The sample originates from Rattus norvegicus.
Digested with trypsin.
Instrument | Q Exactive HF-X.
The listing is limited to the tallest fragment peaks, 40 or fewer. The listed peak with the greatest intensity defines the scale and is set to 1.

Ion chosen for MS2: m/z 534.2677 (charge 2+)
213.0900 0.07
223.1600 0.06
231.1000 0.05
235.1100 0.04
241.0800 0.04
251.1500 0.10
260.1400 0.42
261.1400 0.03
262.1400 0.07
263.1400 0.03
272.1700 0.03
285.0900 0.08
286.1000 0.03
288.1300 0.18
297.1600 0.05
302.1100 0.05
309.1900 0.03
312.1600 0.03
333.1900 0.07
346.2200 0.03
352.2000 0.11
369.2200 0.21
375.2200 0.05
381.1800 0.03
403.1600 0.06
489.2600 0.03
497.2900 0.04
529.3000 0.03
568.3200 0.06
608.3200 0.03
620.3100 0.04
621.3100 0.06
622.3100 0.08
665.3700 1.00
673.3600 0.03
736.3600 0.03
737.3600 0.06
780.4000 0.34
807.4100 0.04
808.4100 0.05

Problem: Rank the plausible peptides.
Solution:
1. TWDPAQPPR (99%)

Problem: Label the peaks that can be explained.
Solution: a(2) 260.1400, y(2) 272.1700, b(2) 288.1300, internal WD 302.1100, y(6)++ 333.1900, y(3)-NH3 352.2000, y(3) 369.2200, b(3) 403.1600, y(4) 497.2900, y(5) 568.3200, y(6) 665.3700, y(7) 780.4000

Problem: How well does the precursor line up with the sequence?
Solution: Error in ppm: +1.2 (calculated m/z 534.2671).